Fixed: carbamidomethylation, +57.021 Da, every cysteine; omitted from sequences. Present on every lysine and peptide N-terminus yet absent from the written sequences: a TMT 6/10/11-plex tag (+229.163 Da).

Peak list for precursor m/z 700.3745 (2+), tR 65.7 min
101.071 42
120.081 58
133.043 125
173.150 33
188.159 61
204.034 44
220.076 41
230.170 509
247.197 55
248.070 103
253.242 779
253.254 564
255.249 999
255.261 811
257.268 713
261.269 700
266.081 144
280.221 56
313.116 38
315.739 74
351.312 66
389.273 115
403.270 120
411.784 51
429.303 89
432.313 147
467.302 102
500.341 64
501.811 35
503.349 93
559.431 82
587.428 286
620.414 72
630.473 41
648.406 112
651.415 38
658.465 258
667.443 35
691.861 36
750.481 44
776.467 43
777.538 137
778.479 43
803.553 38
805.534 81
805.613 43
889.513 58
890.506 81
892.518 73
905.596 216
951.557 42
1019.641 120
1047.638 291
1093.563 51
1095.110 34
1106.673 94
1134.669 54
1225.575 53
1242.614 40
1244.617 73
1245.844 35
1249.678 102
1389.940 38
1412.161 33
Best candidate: KAFQNSCS (confidence 99%)
Elemental formula: C54[13C]8H100N14[15N]2O18S; Calculated monoisotopic mass: 1398.7331 Da; Precursor mass error: +0.9 ppm; Backbone bonds with an ion: 6 of 7; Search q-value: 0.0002; Organism: Mytilus galloprovincialis
Interpreted peaks: 101.071 is Imm-Q | 120.081 is Imm-F | 133.043 is Imm-C(cam) | 230.170 is cleaved tag | 248.070 is y2-H2O | 266.081 is y2 | 467.302 is b4++ | 559.431 is a1 | 587.428 is b1 | 630.473 is a2 | 658.465 is b2 | 691.861 is parent-NH3++ | 777.538 is a3 | 805.534 is b3 | 1019.641 is a5 | 1047.638 is b5 | 1106.673 is a6 | 1134.669 is b6

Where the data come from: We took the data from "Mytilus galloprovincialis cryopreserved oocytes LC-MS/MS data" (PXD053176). The sample was obtained from Mytilus galloprovincialis. Experimental condition: material: oocytes; multiplexed conditions: seawater control, DMSO 1.5 M, ethylene glycol 1.5 M, each cryoprotectant with flash freezing or monitored slow freezing; fraction: 6. Proteolysis was carried out with trypsin. Note that the instrument was LTQ Orbitrap Elite.